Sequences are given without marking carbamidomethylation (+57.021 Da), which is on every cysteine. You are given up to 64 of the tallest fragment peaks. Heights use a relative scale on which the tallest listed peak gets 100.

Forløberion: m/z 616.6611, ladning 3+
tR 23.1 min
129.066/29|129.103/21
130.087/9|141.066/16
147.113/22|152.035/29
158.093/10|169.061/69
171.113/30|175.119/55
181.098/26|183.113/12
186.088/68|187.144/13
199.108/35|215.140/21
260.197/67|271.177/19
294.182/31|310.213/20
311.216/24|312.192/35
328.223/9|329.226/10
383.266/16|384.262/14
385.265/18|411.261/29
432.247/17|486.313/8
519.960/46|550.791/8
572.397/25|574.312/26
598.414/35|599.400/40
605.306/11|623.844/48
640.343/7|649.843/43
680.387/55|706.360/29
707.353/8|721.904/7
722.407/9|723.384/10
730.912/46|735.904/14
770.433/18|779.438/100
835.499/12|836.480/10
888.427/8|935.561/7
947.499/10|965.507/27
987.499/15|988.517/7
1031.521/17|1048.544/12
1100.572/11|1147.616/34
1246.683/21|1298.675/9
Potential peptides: unassigned
Measured neutral mass: 1846.961 Da

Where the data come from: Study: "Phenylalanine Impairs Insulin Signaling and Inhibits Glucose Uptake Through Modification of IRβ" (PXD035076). The material is from Homo sapiens. Sample details: strain: HepG2; material: cells; genotype: ectopic expression of FLAG-tagged insulin receptor; extract: anti-FLAG immunoprecipitation of insulin receptor, on-bead trypsin digest. The protein sample was treated with trypsin for digestion. Acquisition: HCD on Orbitrap Fusion Lumos.